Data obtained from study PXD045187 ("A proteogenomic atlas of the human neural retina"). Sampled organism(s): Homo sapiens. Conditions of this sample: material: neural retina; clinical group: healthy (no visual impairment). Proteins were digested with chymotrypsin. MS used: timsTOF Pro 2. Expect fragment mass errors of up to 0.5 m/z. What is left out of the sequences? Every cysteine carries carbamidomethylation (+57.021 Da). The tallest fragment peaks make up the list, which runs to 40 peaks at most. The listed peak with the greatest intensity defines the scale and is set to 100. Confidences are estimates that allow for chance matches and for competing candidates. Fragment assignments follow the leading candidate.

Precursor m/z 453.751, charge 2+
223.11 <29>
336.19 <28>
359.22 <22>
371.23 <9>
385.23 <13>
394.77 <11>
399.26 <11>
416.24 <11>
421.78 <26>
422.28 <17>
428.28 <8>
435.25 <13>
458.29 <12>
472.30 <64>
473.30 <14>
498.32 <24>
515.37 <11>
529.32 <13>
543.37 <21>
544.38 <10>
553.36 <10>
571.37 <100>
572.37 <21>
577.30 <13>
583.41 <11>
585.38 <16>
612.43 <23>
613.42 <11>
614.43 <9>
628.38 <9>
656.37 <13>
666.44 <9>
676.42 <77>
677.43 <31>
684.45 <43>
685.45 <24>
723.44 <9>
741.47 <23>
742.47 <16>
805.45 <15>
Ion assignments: 223.11 [y2], 336.19 [y3], 435.25 [y4], 676.42 [y6], 805.45 [y7], 359.22 [b3], 472.30 [b4], 571.37 [b5], 684.45 [b6], 741.47 [b7], 553.36 [b5-H2O], 666.44 [b6-H2O], 723.44 [b7-H2O], 543.37 [a5], 473.30 [b4 isotope], 572.37 [b5 isotope], 677.43 [y6 isotope], 685.45 [b6 isotope]
ID: TEKIVIGM[+15.9949]
Probability: 99%
Modifications: oxidation on M8; Chemical formula: C39H71N9O13S; Matched intensity: 65%; Bonds covered: 7 of 7; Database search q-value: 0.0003; Source protein: Gamma-enolase (ENO2, P09104); Cleavage: one end was not made by the enzyme; Stretches of unproven order: none